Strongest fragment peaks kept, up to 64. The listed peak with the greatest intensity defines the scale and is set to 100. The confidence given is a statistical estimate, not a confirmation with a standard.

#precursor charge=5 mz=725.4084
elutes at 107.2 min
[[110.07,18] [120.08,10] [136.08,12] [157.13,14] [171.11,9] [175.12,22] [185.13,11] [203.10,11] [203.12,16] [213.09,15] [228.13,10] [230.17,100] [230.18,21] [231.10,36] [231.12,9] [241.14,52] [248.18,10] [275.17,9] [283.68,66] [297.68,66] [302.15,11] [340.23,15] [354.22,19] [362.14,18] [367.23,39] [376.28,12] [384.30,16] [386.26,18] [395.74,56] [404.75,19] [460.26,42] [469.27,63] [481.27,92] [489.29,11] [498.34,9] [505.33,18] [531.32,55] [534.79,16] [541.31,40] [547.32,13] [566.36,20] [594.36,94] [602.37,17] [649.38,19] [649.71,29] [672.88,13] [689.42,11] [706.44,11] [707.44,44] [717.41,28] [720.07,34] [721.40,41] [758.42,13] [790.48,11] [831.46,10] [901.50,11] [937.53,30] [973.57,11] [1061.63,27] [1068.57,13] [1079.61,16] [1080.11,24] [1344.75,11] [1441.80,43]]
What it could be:
1) [TMT6plex]-HNLITEMVALNPDFK[TMT6plex]PPADYK[TMT6plex]PPATR | confident, 99%
PTMs: a TMT 6/10/11-plex tag on the N-terminus, a TMT 6/10/11-plex tag on K15 and a TMT 6/10/11-plex tag on K21 | Cleavages seen: 14 of 25 | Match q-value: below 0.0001 | Taxon: Homo sapiens | Order not fixed by the main ion series: V8-N11, P12-D13, F14-K15, P17-D19, Y20-K21, P22-T25
Annotation:
y1	175.12
y5	541.31
y7	1061.63
y7(2+)	531.32
y10	1344.75
y10(2+)	672.88
y11	1441.80
y11(2+)	721.40
y13(2+)	973.57
y13(3+)	649.38
y15(2+)	1079.61
y15(3+)	720.07
b1	367.23
b2	481.27
b2(2+)	241.14
b3	594.36
b3(2+)	297.68
b4	707.44
b4(2+)	354.22
b5(2+)	404.75
b6	937.53
b6(2+)	469.27
b7	1068.57
b7(2+)	534.79
b5-H2O	790.48
b5-H2O(2+)	395.74
b6-H2O(2+)	460.26
a3	566.36
internal-AL-CO	157.13
internal-VA	171.11
internal-AL	185.13
internal-TE-CO	203.10
internal-MV-CO	203.12
internal-PD	213.09
internal-NL	228.13
internal-TE	231.10
internal-MV	231.12
internal-MVA	302.15
internal-TEM	362.14
internal-FK[TMT6plex]	505.33
internal-PDFK[TMT6plex]	717.41
internal-PPADYK[TMT6plex]	901.50
immonium H	110.07
immonium F	120.08
immonium Y	136.08
tag ion	230.17
y13(3+) iso1	649.71
y15(2+) iso1	1080.11

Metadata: Organism: Homo sapiens. Experimental condition: run type: fraction series; material: cells; fraction: 7. The peptides come from proteins digested with trypsin. Peptides were fragmented with HCD and the spectra were recorded on Q Exactive HF.